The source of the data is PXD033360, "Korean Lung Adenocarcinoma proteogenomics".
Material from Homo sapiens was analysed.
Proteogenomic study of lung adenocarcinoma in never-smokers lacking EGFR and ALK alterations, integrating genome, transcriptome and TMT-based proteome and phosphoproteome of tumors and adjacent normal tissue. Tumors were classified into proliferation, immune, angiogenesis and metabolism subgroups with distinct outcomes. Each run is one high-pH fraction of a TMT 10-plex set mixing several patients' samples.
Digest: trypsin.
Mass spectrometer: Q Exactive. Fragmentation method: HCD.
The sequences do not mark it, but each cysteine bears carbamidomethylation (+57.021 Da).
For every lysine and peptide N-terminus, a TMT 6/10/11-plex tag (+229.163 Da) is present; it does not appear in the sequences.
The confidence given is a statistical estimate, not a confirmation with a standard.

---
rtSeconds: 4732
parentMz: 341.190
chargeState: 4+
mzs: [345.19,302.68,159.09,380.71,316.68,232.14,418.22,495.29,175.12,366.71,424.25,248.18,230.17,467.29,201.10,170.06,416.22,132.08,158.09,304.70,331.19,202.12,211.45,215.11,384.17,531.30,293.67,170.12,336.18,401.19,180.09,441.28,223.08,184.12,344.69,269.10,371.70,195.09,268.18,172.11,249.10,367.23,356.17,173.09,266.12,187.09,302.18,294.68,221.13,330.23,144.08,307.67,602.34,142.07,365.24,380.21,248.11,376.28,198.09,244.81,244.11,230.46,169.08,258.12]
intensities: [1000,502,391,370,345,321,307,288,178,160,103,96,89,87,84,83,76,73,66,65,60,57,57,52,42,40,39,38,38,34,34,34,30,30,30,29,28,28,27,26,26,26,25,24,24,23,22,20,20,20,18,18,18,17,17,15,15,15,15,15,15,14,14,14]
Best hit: HGAHGAALWGR [0.99]
Modifications: only the fixed ones
Elemental formula: C58[13C]4H93N20[15N]O14
Intensity explained: 70%
Bond coverage: 10 of 10
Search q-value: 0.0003
Protein's organism: Homo sapiens
Neutral mass: 1360.731 Da
Order not shown by the fragments: none
Fragment assignments: 175.12: y1, 232.14: y2, 418.22: y3, 531.30: y4, 602.34: y5, 367.23: b1, 184.12: b1²⁺, 424.25: b2, 495.29: b3, 316.68: b4²⁺, 211.45: b4³⁺, 345.19: b5²⁺, 230.46: b5³⁺, 380.71: b6²⁺, 416.22: b7²⁺, 158.09: y1-NH3, 215.11: y2-NH3, 401.19: y3-NH3, 201.10: y3-NH3²⁺, 307.67: b4-H2O²⁺, 336.18: b5-H2O²⁺, 371.70: b6-H2O²⁺, 467.29: a3, 195.09: HG internal, 244.11: WG internal, 266.12: GAH internal, 159.09: Imm-W, 230.17: whole tag